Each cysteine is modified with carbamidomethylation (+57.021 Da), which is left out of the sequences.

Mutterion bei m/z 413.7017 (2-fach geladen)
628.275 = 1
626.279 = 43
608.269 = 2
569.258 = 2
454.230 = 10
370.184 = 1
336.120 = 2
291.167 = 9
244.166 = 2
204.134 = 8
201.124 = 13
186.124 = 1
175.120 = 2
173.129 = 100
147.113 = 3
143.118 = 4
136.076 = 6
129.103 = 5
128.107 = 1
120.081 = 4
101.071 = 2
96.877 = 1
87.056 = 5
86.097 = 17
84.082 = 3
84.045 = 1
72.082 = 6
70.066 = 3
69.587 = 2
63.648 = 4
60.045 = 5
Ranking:
#1 SLGDYSGK (99%)
Mass error: +2.4 ppm | Share of listed intensity explained: 85% | Bonds covered: 7 of 7 | Neutral mass: 825.389 Da | Residues whose order the peaks leave open: none
Assignments:
- 60.045: a1
- 84.082: Imm-K-NH3
- 86.097: Imm-L/I
- 129.103: y1-H2O
- 136.076: Imm-Y
- 147.113: y1
- 173.129: a2
- 186.124: y2-H2O
- 201.124: b2
- 204.134: y2
- 291.167: y3
- 336.120: internal-GDY
- 370.184: y7++
- 454.230: y4
- 569.258: y5
- 608.269: y6-H2O
- 626.279: y6

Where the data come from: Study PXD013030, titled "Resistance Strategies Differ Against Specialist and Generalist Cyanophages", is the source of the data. Peptides were produced with trypsin as the protease. Peptides were fragmented with HCD and the spectra were recorded on Q Exactive.